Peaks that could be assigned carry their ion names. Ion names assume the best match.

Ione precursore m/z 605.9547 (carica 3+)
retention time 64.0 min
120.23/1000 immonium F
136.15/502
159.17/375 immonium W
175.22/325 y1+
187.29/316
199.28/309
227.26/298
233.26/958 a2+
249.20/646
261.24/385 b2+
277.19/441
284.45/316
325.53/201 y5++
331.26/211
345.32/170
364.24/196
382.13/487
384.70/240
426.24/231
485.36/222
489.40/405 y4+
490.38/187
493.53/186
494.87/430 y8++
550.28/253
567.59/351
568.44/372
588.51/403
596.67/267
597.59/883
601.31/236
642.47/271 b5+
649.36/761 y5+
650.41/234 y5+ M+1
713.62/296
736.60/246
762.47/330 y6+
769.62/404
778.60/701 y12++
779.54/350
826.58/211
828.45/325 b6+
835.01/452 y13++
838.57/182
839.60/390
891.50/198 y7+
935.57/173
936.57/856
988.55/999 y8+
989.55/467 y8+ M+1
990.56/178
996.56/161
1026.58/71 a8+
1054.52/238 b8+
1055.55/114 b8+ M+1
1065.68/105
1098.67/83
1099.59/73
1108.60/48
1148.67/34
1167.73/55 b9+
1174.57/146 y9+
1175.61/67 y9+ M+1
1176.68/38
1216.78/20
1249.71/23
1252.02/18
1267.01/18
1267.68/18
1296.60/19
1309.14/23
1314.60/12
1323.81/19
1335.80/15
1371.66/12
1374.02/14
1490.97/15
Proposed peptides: {"FLEDHWPELC[Carbamidomethyl]SNIR": "99%"}
Modifications: carbamidomethylation on C10; Monoisotopic mass: 1814.8410 Da; Error: +0.7 ppm; Explained intensity: 45%; Backbone bonds with an ion: 9 of 13; Order not shown by the fragments: E3-H5, S11-I13

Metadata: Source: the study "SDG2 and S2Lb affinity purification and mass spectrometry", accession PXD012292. This sample is of Arabidopsis thaliana origin. Experimental condition: material: seedlings; time: 10 days old. The proteins were cleaved with trypsin. The experiment used Orbitrap Fusion as its mass spectrometer. The fragment scans are low resolution (about ±0.5 m/z).